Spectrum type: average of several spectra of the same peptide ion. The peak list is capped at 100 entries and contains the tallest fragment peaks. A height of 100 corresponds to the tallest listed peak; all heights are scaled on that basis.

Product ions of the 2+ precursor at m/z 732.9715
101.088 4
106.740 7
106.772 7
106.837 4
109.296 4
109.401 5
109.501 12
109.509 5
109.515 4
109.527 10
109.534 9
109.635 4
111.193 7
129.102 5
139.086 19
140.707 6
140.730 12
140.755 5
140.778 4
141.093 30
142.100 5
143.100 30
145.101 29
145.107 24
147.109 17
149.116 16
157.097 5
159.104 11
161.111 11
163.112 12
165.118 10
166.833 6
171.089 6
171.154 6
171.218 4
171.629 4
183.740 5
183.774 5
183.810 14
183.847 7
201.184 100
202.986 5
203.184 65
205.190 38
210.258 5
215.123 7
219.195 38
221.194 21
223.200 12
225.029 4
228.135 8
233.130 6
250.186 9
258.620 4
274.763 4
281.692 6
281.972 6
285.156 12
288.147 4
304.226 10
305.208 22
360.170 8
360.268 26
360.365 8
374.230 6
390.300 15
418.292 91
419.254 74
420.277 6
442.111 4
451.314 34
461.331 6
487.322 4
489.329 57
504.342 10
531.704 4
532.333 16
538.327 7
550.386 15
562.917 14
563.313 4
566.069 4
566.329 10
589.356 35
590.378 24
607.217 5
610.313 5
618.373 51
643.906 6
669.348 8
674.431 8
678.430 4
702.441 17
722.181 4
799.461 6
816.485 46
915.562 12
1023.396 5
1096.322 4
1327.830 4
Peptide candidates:
1. (+304.21)-NLGLNVVK(+304.21), 99%
Monoisotopic mass: 1463.9285 Da
Backbone bonds with an ion: 7 of 7
Protein: ACT domain-containing protein ACR11 (ACR11, Q9FZ47)
Taxon: Arabidopsis thaliana
Order not shown by the fragments: none
Assignments: 451.314 = y1, 550.386 = y2, 419.254 = b1, 532.333 = b2, 589.356 = b3, 702.441 = b4, 816.485 = b5, 915.562 = b6, 799.461 = b5-NH3, 504.342 = a2, 305.208 = tag ion

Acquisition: Derived from Arabidopsis thaliana. Spectra were acquired by HCD fragmentation.